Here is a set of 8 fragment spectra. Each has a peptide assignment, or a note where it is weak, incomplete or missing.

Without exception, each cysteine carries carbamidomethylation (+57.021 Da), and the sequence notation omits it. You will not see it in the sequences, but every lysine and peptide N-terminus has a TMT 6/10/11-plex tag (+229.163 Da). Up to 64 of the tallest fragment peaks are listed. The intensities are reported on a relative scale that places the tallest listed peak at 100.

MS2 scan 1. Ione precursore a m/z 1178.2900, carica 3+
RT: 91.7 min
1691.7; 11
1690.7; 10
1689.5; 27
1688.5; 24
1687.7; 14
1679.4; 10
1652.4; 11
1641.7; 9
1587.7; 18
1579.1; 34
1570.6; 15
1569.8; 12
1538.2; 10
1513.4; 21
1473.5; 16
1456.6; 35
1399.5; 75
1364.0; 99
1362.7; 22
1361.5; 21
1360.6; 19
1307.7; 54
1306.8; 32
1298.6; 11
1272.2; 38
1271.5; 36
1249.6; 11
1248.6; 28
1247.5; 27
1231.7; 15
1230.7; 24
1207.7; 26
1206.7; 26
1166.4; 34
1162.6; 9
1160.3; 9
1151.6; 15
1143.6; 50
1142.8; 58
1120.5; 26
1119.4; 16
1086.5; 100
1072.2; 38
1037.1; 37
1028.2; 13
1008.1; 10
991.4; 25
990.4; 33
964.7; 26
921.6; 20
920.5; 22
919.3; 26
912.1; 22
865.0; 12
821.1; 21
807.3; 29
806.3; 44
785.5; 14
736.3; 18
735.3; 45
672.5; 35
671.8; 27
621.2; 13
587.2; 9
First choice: EVEQN[Deamidated]LERDQVASLSSGVIQEALANNMK isolated at M+1
Confidence: medium, 65%
Other possibilities: EVEQ[Deamidated]NLERDQVASLSSGVIQEALANNMK isolated at M+1, very low, 15%; EVEQNLERDQ[Deamidated]VASLSSGVIQEALANNMK isolated at M+1, very low, 10%
Protein: Microtubule-actin cross-linking factor 1, isoforms 1/2/3/4 (Macf1, Q9QXZ0)
Peak identities (first sequence): 587.2 b3 | 621.2 y3 | 672.5 b9++ | 735.3 y4 | 806.3 y5 | 807.3 y5 M+1 | 865.0 b13++ | 919.3 y6 | 964.7 b15++ | 990.4 y7 | 991.4 y7 M+1 | 1037.1 b17++ | 1086.5 b18++ | 1119.4 y8 | 1142.8 b19++ | 1230.7 y21++ | 1247.5 y9 | 1271.5 b21++ | 1306.8 b22++ | 1360.6 y10 | 1364.0 b23++ | 1399.5 b24++ | 1456.6 b25++ | 1473.5 y25++ | 1513.4 b26++ | 1538.2 y26++ | 1569.8 b27-H2O++ | 1570.6 b11 | 1579.1 b27++ | 1587.7 y27++ | 1641.7 b12

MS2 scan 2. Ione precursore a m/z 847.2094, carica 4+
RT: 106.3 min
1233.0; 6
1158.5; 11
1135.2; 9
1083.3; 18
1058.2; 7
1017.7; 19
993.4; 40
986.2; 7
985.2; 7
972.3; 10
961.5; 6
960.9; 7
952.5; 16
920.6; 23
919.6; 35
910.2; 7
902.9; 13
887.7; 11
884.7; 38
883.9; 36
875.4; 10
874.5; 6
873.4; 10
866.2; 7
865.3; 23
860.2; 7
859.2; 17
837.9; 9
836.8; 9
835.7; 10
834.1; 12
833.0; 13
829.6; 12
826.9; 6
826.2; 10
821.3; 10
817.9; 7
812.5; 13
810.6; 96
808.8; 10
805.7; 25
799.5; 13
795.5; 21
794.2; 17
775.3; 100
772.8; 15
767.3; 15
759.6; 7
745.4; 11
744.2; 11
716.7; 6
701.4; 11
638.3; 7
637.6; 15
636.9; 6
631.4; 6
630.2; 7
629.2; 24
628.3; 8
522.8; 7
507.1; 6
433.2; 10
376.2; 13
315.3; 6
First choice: PGVVQYLGETQFAPGQWAGVVLDDPVGK
Confidence: fairly high, 90%
Explained intensity: 36%
Peak identities: 315.3 y4++ | 376.2 y1 | 433.2 y2 | 629.2 y4 | 630.2 y4 M+1 | 744.2 y5 | 810.6 b13++ | 835.7 y14++ | 859.2 y6 or b14++ | 873.4 b6 | 874.5 b6 M+1 | 883.9 y15++ | 887.7 b15++ | 919.6 y16++ | 972.3 y7 | 993.4 y17++ | 1158.5 b20++

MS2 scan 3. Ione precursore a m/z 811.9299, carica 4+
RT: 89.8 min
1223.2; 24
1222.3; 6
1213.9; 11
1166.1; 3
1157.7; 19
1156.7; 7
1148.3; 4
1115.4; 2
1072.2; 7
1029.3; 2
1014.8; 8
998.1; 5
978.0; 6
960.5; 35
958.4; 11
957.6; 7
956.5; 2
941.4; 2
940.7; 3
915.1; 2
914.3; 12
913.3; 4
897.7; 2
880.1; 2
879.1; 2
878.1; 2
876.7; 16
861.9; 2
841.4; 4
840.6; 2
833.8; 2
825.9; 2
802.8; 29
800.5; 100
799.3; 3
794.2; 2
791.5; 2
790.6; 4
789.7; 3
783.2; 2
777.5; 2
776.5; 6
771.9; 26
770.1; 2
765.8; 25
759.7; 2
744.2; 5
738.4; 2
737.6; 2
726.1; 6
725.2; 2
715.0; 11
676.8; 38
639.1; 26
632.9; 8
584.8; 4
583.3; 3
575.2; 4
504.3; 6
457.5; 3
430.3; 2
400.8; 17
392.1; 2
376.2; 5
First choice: VIDQEHDVVWTEAYIDSTLPQAQK isolated at M+1
Confidence: high, 99%
Explained intensity: 32%; Protein: Voltage-dependent calcium channel subunit alpha-2/delta-3 (Cacna2d3, Q9Z1L5)
Peak identities: 376.2 y1 | 400.8 y5++ | 504.3 y2 | 800.5 y5 | 876.7 b13++ | 897.7 y14++ | 958.4 b14++ | 1014.8 b15++ or y7 | 1072.2 b16++ | 1166.1 b18++ | 1213.9 b19-H2O++

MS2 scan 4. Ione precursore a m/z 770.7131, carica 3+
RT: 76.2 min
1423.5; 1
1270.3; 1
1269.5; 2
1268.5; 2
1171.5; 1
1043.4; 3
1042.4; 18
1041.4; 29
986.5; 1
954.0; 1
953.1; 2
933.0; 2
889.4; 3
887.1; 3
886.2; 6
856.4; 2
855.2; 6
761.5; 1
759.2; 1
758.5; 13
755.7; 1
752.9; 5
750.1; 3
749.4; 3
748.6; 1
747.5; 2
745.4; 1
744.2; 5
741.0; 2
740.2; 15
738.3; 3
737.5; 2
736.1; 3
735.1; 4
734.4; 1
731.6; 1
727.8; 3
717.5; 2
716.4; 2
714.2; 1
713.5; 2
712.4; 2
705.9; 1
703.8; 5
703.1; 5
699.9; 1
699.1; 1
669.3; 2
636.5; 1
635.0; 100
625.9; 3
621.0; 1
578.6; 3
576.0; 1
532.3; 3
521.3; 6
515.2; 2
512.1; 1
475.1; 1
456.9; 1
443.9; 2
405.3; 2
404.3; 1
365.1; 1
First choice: LGDPDGAGEPPSTPSGLGAGGDR isolated at M+1
Confidence: fairly high, 90%
Explained intensity: 57%; Protein: Dystrophia myotonica WD repeat-containing protein (Dmwd, Q08274)
Peak identities: 443.9 y10++ | 532.3 y6 | 625.9 y14-H2O++ | 635.0 y14++ | 727.8 y16++ | 855.2 b7 | 886.2 y10 | 887.1 y10 M+1 | 1041.4 b9 | 1042.4 b9 M+1 | 1268.5 y14 | 1269.5 y14 M+1

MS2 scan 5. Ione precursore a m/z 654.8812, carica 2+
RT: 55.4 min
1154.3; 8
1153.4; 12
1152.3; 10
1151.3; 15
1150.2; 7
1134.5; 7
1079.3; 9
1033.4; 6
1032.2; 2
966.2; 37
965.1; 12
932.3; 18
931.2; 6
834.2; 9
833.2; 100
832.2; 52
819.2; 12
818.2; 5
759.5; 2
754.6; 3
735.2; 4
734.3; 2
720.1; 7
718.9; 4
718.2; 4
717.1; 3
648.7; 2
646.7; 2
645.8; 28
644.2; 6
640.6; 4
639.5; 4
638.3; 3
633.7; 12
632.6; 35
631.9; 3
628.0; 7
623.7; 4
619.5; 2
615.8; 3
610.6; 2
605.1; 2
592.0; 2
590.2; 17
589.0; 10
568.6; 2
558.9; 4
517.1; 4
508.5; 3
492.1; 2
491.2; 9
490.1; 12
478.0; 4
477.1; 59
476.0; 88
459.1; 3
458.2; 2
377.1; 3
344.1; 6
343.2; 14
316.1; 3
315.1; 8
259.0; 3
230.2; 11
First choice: LFVQDVTTR isolated at M+1
Confidence: fairly high, 85%
Other possibilities: LFVQ[Deamidated]DVTTR, very low, 10%
The extra dalton could be deamidation or an isotope peak.
Explained intensity: 30%; Protein: Kinesin heavy chain isoform 5A (Kif5a, P33175)
Peak identities (first sequence): 259.0 y2-NH3 | 315.1 a1 | 343.2 b1 | 377.1 y3 | 459.1 y4-NH3 | 476.0 y4 | 490.1 b2 | 589.0 b3 | 717.1 b4 | 818.2 y7 | 832.2 b5 | 931.2 b6 | 965.1 y8 | 1032.2 b7

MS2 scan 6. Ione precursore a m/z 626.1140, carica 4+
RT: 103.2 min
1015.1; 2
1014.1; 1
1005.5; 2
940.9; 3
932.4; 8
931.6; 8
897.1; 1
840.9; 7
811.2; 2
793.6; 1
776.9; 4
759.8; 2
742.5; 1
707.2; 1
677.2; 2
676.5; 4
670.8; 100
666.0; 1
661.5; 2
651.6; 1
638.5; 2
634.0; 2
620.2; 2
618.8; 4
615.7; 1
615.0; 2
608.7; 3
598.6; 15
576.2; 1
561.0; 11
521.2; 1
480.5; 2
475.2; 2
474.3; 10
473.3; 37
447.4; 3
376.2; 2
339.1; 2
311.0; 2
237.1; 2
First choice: ILHIDDYELPLQLSFPK isolated at M+2
Confidence: medium, 75%
Other possibilities: something else, very low, 25%
Peak identities: 376.2 y1 | 473.3 y2 | 474.3 y2 M+1 | 776.9 b11++ | 840.9 b12++ | 932.4 b14-NH3++ | 940.9 b14++

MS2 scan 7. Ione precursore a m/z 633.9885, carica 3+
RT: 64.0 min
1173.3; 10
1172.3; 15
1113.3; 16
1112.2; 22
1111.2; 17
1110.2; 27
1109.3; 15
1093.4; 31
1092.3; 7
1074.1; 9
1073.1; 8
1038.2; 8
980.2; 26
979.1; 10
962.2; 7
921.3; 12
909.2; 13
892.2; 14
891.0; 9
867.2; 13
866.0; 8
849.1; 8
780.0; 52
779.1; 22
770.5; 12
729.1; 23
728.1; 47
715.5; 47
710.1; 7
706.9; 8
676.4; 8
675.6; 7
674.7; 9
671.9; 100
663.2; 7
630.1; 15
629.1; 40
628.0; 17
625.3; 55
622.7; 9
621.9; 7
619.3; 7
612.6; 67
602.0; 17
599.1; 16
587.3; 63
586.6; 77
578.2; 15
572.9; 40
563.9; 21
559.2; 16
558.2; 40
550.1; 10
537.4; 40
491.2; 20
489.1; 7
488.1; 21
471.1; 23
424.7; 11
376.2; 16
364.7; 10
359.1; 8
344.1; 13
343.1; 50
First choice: AWGNN[Deamidated]QDGVVASQPAR
Confidence: low, 55%
Other possibilities: AWGN[Deamidated]NQDGVVASQPAR, very low, 30%; AWGNNQ[Deamidated]DGVVASQPAR, very low, 5%
Positional isomers that this scan does not fully resolve.
Protein: Synaptosomal-associated protein 25 (Snap25, P60879)
Peak identities (first sequence): 343.1 y3 | 364.7 y7++ | 471.1 y4 | 537.4 b8++ | 558.2 y5 | 559.2 y5 M+1 | 586.6 b9++ | 621.9 y12++ | 628.0 prec-H2O+++ | 629.1 y6 | 630.1 y6 M+1 | 671.9 b11++ | 710.1 y7-H2O | 715.5 b12++ | 728.1 y7 | 729.1 y7 M+1 | 770.5 b13-H2O++ | 1073.1 b8 | 1172.3 b9 | 1173.3 b9 M+1

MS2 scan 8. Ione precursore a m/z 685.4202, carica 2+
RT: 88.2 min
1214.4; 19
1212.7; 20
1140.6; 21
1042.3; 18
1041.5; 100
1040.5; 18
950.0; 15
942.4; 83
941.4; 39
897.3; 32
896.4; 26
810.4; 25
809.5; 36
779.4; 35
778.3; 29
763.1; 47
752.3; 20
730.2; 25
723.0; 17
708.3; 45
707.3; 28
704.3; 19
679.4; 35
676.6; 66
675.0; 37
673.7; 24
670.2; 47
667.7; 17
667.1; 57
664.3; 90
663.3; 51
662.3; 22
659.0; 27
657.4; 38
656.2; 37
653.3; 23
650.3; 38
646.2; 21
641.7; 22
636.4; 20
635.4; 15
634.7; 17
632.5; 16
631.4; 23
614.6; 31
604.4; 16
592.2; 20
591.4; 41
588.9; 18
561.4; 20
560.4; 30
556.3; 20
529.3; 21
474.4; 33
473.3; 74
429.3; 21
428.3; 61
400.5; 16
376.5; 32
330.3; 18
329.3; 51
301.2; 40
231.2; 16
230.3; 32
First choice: VVYAFSPK isolated at M+1
Confidence: high, 99%
Explained intensity: 23%; Protein: Rho GTPase-activating protein 32 (Arhgap32, Q811P8)
Peak identities: 301.2 a1 | 329.3 b1 | 428.3 b2 | 429.3 b2 M+1 | 473.3 y2 | 560.4 y3 | 591.4 b3 | 592.2 b3 M+1 | 662.3 b4 | 809.5 b5 | 896.4 b6 | 941.4 y6 | 1040.5 y7

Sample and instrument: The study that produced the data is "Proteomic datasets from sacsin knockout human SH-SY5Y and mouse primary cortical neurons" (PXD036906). The sample analysed here came from Mus musculus. Digestion enzyme: trypsin. The spectra were recorded with CID fragmentation. Fragment m/z values are accurate only to about 0.5.